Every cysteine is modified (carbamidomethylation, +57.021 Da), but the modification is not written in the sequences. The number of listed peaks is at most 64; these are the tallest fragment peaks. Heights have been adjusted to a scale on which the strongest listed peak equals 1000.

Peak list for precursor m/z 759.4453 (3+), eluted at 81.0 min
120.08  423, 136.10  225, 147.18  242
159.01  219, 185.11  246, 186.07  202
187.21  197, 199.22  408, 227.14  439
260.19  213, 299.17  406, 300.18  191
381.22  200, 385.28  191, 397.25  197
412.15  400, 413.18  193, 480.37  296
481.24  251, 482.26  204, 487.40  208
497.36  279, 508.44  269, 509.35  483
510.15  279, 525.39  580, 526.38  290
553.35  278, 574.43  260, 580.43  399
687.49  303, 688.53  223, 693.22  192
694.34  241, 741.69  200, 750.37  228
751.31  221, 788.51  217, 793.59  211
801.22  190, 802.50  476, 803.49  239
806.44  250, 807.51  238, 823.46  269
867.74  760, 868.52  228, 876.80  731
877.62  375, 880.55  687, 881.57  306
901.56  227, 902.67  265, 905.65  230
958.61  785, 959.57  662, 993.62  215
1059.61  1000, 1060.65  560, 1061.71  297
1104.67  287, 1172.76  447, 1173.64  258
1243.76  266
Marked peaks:
m/z 147.18: y1 +K
m/z 260.19: y2 +L
m/z 487.40: y4 +QV
m/z 574.43: y5 +S
m/z 687.49: y6 +L
m/z 802.50: y7 +D
m/z 901.56: y8 +V
m/z 958.61: y9 +G
m/z 1059.61: y10 +T
m/z 1172.76: y11 +L
m/z 1243.76: y12 +A
m/z 876.80: y17^2
m/z 227.14: b2 +LL
m/z 412.15: b4 +GQ
m/z 525.39: b5 +L
m/z 806.44: b8 +PPS
m/z 905.65: b9 +V
m/z 1104.67: b11 +QA
m/z 788.51: b8-H2O
m/z 199.22: a2
m/z 497.36: a5
m/z 803.49: y7 13C
m/z 1060.65: y10 13C
m/z 1173.64: y11 13C
Best candidate: LLGQLPPSVQALTGVDLSQVLK [high]
Modified residues: none; Formula: C103H178N26O31; Theoretical neutral mass: 2275.3151 Da; Error: -0.5 ppm; Intensity explained: 44%; Cleavages seen: 16 of 21; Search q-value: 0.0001; Source protein: Band 7 domain-containing protein (A0A913WYE1); Residues: 398-419; Organism: Exaiptasia diaphana

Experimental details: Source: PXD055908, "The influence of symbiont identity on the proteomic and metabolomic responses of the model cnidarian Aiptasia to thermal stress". Sample: Exaiptasia diaphana. The sample: material: host tissue fraction (symbionts removed). enzyme=trypsin. How were the spectra acquired? On Orbitrap Fusion Lumos, using HCD. Fragment masses are of low resolution, good to about 0.5 m/z.